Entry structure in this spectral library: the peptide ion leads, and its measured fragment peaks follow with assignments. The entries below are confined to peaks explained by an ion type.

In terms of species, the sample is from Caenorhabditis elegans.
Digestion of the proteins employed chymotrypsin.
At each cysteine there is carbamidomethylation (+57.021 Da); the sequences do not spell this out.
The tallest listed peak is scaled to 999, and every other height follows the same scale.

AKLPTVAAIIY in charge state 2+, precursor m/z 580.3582
136.076 277 Y immonium
181.097 38 PT-H2O internal
182.081 639 y1+
183.149 32 LP-CO internal
185.129 31 AI internal
199.108 42 PT internal
200.140 114 b2+
211.145 40 LP internal
242.150 46 VAA internal
256.165 87 b5++
280.166 90 PTV-H2O internal
295.165 345 y2+
295.213 74 b3-H2O+
298.177 111 PTV internal
313.224 92 b3+
332.212 38 b7-H2O++
355.235 40 VAAI internal
369.214 155 PTVA internal
369.250 52 AAII internal
440.251 291 PTVAA internal
440.284 33 KLPT internal
553.335 318 PTVAAI internal
592.382 63 b6-H2O+
610.393 156 b6+
663.414 36 b7-H2O+
681.430 397 b7+
724.473 82 a8+
734.456 159 b8-H2O+
752.468 999 b8+
837.557 77 a9+
847.539 101 b9-H2O+
865.551 489 b9+
978.638 39 b10+
Chance of being right: 0.99

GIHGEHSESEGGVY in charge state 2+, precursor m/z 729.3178
136.076 127 Y immonium
143.118 88 a2+
182.081 309 y1+
214.119 39 GGV internal
217.082 47 SE internal
244.093 46 EGG internal
274.103 72 SEG internal
281.150 58 y2+
290.161 117 b3-H2O+
308.172 142 b3+
324.131 66 HGE internal
331.126 47 SEGG internal
359.667 45 b7++
411.162 39 GEHS internal
415.184 62 b8-H2O++
424.189 105 b8++
494.237 93 b5+
523.221 87 b10-H2O++
532.227 71 b10++
551.731 61 b11-H2O++
603.301 96 a6+
631.296 149 b6+
690.333 36 a7+
700.318 56 b7-H2O+
718.328 86 b7+
829.359 72 b8-H2O+
847.371 122 b8+
916.392 170 b9-H2O+
934.403 194 b9+
1045.433 40 b10-H2O+
1063.448 64 b10+
1102.457 39 b11-H2O+
1120.468 271 b11+
1149.494 273 a12+
1159.478 318 b12-H2O+
1177.488 999 b12+
1248.561 130 a13+
1276.560 86 b13+
Chance of being right: 0.99